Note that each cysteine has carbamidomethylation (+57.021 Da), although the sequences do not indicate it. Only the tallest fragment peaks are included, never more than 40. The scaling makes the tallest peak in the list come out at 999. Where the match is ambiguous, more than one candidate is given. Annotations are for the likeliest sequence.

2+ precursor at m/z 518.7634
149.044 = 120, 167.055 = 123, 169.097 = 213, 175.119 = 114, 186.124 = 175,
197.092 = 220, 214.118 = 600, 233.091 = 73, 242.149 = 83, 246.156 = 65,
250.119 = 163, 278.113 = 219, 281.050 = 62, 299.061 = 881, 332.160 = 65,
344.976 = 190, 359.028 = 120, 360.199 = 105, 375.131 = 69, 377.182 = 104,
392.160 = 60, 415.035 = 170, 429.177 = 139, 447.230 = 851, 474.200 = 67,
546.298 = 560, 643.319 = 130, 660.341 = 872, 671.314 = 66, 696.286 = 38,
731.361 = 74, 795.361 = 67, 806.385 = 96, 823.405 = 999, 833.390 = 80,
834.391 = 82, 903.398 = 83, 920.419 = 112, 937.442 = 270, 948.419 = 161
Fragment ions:
y1	175.119
y2	246.156
y3	360.199
y4	447.230
y5	546.298
y6	660.341
y7	823.405
y8	937.442
b2	214.118
b3	377.182
y6-NH3	643.319
y7-NH3	806.385
y8-NH3	920.419
b2-NH3	197.092
b4-NH3	474.200
a2	186.124
int NY-CO	250.119
int NY	278.113
Putative IDs:
1. VNYNVSNAR - 0.99
Modified residues: none | Chemical formula: C43H69N15O15 | Calculated monoisotopic mass: 1035.5098 Da | Precursor error: +2.4 ppm | Share of listed intensity explained: 65% | Measured neutral mass: 1035.512 Da

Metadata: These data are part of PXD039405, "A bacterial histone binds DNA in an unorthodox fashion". Conditions of this sample: organism: Bdellovibrio bacteriovorus; material: cells; extract: whole cell extract; method: Q Exactive, HCD, 120 min gradient. Proteins were subjected to digestion with trypsin. The peptide ions were fragmented by HCD.